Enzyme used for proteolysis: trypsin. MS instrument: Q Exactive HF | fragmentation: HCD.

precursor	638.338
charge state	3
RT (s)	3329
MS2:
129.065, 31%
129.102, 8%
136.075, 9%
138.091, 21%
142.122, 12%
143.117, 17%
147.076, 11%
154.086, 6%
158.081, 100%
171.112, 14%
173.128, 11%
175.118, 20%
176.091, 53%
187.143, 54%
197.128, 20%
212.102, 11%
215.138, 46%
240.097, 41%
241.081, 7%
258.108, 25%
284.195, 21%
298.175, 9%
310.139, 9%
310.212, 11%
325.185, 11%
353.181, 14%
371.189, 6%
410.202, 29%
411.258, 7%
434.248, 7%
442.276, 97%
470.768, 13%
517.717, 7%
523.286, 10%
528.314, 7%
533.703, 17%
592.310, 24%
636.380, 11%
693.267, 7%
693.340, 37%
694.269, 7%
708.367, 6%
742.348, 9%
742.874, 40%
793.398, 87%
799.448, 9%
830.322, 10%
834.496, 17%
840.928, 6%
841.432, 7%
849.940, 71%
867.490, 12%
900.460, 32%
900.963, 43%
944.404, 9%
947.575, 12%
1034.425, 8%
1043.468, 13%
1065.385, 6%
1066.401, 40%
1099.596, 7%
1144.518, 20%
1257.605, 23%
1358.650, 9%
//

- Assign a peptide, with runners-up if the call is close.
  ITITVSDQDLNRDPAVR (99%)

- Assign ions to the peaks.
  internal AV-CO at 143.117; internal AV at 171.112; y1 at 175.118; a2 at 187.143; b2-H2O at 197.128; b2 at 215.138; b3-H2O at 310.212; b4-H2O at 411.258; y4 at 442.276; y8++ at 470.768; y10++ at 592.310; y12++ at 693.340; y13++ at 742.874; y14++ at 793.398; y15-H2O++ at 840.928; b8-NH3 at 841.432; y15++ at 849.940; y16++ at 900.460; y16++ isotope at 900.963

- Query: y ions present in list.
  y1, y4, y8, y10, y12, y13, y14, y15 and y16.

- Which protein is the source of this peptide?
  Uncharacterized protein (NVIE_016740, A0A060HS03), residues 729 to 745.

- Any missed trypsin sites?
  1 altogether: after R12.

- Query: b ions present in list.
  b2.